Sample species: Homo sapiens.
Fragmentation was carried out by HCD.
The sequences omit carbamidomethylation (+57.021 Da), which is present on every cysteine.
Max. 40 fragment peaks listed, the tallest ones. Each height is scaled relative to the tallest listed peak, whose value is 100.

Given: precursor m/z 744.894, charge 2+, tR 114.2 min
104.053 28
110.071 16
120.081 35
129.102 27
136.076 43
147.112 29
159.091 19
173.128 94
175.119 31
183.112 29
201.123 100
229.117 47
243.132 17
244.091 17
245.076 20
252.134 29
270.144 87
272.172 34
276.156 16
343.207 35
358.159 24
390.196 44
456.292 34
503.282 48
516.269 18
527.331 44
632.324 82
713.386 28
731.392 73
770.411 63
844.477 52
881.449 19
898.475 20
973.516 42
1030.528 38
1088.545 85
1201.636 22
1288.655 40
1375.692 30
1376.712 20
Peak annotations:
- y1 +K, 147.11
- y2 +E, 276.16
- y3 +N, 390.20
- y4 +L, 503.28
- y5 +E, 632.32
- y6 +V, 731.39
- y7 +L, 844.48
- y8 +E, 973.52
- y9 +D, 1088.55
- y10 +L, 1201.64
- y11 +S, 1288.66
- y12 +S, 1375.69
- b2 +IS, 201.12
- b5 +SLD, 516.27
- y1-H2O, 129.10
- y6-H2O, 713.39
- b2-H2O, 183.11
- b3-H2O, 270.14
- a2, 173.13
- int LD, 229.12
- int EL, 243.13
- int NE, 244.09
- int DE, 245.08
- int LDE, 358.16
Match: ISSLDELVELNEK
Assignment confidence: 99%
Mods: none; Calculated mass: 1487.7719 Da; Intensity explained: 68%; Source protein: Exosome complex component 10 (EXOSC10, Q01780); Organism: Homo sapiens; Neutral mass: 1487.773 Da; Residues the ladder does not order: none